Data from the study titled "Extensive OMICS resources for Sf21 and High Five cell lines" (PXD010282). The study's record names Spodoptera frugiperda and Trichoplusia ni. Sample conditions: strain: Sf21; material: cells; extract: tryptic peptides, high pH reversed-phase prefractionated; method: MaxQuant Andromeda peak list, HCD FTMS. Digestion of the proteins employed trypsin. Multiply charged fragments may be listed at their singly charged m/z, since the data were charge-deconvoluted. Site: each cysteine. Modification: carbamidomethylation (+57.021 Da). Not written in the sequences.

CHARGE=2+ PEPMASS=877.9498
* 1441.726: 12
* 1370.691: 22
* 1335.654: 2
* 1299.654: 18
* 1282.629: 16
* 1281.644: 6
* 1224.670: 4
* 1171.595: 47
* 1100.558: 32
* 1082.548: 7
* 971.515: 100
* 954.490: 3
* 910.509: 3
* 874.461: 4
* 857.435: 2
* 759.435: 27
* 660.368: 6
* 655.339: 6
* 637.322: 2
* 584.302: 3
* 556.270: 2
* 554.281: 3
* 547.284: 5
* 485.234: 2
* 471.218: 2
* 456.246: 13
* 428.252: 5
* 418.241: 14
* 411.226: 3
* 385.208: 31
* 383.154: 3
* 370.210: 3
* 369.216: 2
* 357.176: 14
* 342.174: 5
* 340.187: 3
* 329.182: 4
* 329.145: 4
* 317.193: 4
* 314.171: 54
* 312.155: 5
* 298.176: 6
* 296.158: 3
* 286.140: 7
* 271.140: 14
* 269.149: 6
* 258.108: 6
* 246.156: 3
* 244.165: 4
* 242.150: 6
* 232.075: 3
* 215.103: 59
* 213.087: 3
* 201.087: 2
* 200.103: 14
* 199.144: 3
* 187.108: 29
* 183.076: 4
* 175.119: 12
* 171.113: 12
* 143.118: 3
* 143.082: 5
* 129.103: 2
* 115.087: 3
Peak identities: 175.119 [y1 +R]; 246.156 [y2 +A]; 317.193 [y3 +A]; 418.241 [y4 +T]; 547.284 [y5 +E]; 660.368 [y6 +L]; 759.435 [y7 +V]; 874.461 [y8 +D]; 971.515 [y9 +P]; 1100.558 [y10 +E]; 1171.595 [y11 +A]; 1299.654 [y12 +Q]; 1370.691 [y13 +A]; 1441.726 [y14 +A]; 215.103 [b2 +DV]; 314.171 [b3 +V]; 385.208 [b4 +A]; 456.246 [b5 +A]; 584.302 [b6 +Q]; 655.339 [b7 +A]; 857.435 [y8-NH3]; 954.490 [y9-NH3]; 1082.548 [y10-H2O]; 1281.644 [y12-H2O]; 1282.629 [y12-NH3]; 296.158 [b3-H2O]; 187.108 [a2]; 428.252 [a5]; 115.087 [int AA-CO]; 143.082 [int AA]; 143.118 [int VA-CO]; 171.113 [int VA]; 183.076 [int AE-H2O]; 199.144 [int VV]; 200.103 [int AQ]; 201.087 [int AE]; 213.087 [int PD]; 242.150 [int VAA]; 271.140 [int AAQ]; 312.155 [int PDV]; 329.145 [int QAE]; 342.174 [int AAQA]; 370.210 [int VAAQ]; 554.281 [int PDVLE]
Rank 1: DVVAAQAEPDVLETAAR (99%)
Modified residues: none; Calculated mass: 1753.8846 Da; Precursor mass error: +0.2 ppm; Share of listed intensity explained: 88%; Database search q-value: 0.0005; Source protein: Cohesin subunit SA-1 isoform X1 (LOC118272434, A0A2H1W7V1); Species: Spodoptera frugiperda; Measured neutral mass: 1753.885 Da